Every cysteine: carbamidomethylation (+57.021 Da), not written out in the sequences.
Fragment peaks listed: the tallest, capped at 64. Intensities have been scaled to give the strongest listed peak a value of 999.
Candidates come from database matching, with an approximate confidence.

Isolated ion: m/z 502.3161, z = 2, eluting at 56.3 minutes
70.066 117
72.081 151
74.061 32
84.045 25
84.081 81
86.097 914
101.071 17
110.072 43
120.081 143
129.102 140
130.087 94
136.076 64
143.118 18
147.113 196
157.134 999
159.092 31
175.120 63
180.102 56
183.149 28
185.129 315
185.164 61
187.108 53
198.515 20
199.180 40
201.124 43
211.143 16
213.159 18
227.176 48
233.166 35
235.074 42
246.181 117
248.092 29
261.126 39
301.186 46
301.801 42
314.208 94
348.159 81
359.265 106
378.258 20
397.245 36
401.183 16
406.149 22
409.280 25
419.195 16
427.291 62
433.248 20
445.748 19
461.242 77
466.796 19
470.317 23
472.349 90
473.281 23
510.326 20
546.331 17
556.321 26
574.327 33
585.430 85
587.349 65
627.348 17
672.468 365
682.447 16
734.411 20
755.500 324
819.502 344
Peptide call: ALM[Oxidation]SLLLVK - 99%
Mods: oxidation on M3
Formula: C46H86N10O12S
Cleavages seen: 8 of 8
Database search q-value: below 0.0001
Taxon: Sordaria macrospora
What each peak is:
157.134,a_2
86.097,immonium L/I
672.468,y_6
819.502,y_7
755.500,y_7-CH4SO
185.129,b_2
147.113,y_1
72.081,immonium V
129.102,y_1-H2O
246.181,y_2
359.265,y_3
130.087,y_1-NH3
314.208,SLL internal
472.349,y_4
585.430,y_5
84.081,immonium K-NH3
348.159,LM[Oxidation]S internal
461.242,LM[Oxidation]SL internal
427.291,SLLL internal
185.164,LV-CO internal
227.176,LL internal
201.124,SL internal
235.074,M[Oxidation]S internal
199.180,LL-CO internal
261.126,LM[Oxidation] internal
470.317,precursor-CH4SO^2
466.796,y_8^2
213.159,LV internal
627.348,b_6-H2O
401.183,b_4-H2O
419.195,b_4

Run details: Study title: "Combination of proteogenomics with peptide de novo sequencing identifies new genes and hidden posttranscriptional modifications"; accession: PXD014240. Sample origin: Sordaria macrospora. Experimental condition: strain: R19027 (wild type); genotype: wild type; genome: PRJNA391581; material: mycelium; time: 7 days; medium: BMM liquid medium; method: trypsin digestion, pH 8. Protease for the digest: trypsin.